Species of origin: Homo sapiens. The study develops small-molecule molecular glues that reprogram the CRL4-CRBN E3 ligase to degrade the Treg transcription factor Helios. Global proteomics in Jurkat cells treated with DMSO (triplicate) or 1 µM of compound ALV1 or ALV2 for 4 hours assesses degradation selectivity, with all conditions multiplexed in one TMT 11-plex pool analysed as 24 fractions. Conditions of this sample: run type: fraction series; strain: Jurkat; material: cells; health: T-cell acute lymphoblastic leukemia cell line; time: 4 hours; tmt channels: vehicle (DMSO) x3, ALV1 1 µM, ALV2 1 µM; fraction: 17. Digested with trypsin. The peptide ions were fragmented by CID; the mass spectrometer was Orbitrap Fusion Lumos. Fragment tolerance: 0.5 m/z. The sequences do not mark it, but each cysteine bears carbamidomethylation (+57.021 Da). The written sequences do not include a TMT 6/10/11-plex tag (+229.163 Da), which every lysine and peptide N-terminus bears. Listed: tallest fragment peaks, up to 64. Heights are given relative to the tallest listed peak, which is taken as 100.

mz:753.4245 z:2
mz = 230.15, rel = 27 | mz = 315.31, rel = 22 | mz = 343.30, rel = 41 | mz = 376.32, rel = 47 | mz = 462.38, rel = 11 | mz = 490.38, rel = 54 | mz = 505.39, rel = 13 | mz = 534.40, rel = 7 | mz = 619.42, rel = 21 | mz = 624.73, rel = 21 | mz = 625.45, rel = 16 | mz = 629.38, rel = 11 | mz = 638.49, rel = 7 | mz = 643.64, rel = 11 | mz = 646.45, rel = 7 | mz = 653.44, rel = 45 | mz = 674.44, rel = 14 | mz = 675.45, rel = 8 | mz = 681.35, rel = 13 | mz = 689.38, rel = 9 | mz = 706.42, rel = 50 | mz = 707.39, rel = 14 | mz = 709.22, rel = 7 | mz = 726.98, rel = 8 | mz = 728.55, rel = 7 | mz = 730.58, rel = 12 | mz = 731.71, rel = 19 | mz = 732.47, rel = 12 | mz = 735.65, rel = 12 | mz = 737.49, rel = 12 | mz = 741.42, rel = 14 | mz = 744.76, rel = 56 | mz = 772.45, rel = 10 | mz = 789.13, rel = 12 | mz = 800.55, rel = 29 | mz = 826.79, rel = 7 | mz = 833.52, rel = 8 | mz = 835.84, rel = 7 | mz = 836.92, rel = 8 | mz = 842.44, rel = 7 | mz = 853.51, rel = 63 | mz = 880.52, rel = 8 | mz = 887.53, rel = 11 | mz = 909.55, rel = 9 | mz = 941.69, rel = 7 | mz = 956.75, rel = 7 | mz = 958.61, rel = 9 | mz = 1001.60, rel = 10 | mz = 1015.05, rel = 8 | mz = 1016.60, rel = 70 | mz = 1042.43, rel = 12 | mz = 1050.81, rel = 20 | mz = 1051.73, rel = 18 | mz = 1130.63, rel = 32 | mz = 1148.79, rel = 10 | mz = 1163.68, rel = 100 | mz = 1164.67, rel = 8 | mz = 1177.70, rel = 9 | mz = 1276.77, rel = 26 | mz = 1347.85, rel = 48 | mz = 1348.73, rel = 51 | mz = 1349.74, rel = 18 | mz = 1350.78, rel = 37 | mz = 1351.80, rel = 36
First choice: LFYFSNEK
Estimated confidence: 0.99
Formula: C67[13C]8H110N12[15N]2O18
Monoisotopic mass: 1504.8332 Da
Precursor mass error: +0.9 ppm
Explained intensity: 54%
Backbone bonds with an ion: 7 of 7
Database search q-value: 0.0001
From protein: Translocating chain-associated membrane protein 1 (TRAM1, Q15629)
Neutral mass: 1504.834 Da
Residues whose order the peaks leave open: none
Explained peaks:
- 315.31: a1
- 343.30: b1
- 376.32: y1
- 462.38: a2
- 490.38: b2
- 505.39: y2
- 619.42: y3
- 625.45: a3
- 653.44: b3
- 689.38: y4-NH3
- 706.42: y4
- 707.39: y4 iso1
- 744.76: prec-H2O 2+
- 800.55: b4
- 853.51: y5
- 887.53: b5
- 1001.60: b6
- 1016.60: y6
- 1130.63: b7
- 1163.68: y7
- 1164.67: y7 iso1